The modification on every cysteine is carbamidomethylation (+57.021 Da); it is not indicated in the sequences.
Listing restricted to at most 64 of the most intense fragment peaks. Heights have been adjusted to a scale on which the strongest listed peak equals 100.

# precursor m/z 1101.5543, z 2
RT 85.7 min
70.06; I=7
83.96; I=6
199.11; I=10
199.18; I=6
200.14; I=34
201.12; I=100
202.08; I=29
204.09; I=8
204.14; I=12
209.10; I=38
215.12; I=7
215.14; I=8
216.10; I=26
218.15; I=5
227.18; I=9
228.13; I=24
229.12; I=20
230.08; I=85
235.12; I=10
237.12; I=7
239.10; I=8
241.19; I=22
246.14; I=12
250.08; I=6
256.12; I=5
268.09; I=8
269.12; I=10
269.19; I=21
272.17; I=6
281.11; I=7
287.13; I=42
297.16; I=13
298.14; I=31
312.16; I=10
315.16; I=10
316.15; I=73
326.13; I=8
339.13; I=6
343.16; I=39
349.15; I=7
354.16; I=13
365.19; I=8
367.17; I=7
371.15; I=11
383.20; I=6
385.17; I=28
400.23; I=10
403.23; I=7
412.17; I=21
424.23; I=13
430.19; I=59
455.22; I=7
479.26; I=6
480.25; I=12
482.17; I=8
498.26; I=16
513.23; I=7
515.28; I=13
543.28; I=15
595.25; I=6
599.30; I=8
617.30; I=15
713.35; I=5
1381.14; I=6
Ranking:
- SLDNISQALSELSNLHAYNL, probability 85%
PTMs: none
Share of listed intensity explained: 42%
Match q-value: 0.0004
Precursor neutral mass: 2201.094 Da
Cleavage: one end was not made by the enzyme
Fragment ions:
201.12: b_2
316.15: b_3
430.19: b_4
287.13: int(SQA)
343.16: int(LDN)
298.14: b_3-H2O
229.12: y_2-NH3
617.30: y_5
543.28: b_5
297.16: int(NIS-H2O)
246.14: y_2
480.25: y_4
315.16: int(NIS)
269.12: int(SQA-H2O)
349.15: int(AYN)

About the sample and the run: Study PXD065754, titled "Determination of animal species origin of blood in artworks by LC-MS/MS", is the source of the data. Sample conditions: extract: tryptic peptide digest. The proteins were cleaved with trypsin. The instrument in this experiment was timsTOF HT.